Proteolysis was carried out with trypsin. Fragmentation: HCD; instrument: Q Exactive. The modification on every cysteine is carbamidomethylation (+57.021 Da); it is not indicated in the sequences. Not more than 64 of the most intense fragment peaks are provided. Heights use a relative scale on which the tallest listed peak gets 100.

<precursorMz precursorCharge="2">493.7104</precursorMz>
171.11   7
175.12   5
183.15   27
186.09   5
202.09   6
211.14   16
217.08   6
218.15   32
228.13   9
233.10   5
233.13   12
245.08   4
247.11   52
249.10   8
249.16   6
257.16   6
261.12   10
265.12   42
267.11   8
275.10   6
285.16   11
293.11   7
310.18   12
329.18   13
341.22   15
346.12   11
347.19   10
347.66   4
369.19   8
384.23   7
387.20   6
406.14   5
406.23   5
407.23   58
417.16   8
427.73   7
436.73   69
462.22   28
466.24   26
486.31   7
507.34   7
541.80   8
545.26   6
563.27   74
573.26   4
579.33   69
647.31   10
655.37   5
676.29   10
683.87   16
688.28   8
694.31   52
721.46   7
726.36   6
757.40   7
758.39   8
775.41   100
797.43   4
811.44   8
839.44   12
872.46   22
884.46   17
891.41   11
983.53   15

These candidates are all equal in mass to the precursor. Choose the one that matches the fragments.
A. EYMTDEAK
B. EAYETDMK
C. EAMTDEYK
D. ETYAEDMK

A (EYMTDEAK). Matches (b and y ions) = 7 for A, 0 for B, 1 for C and 0 for D.

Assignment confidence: 0.99
Assigned peaks:
mz,ion
218.15,y2
265.12,a2
275.10,b2-H2O
293.11,b2
329.18,y3-H2O
346.12,int. TDE
347.19,y3
347.66,y6 2+
406.14,b3-H2O
417.16,int. TDEA
462.22,y4
545.26,y5-H2O
563.27,y5
694.31,y6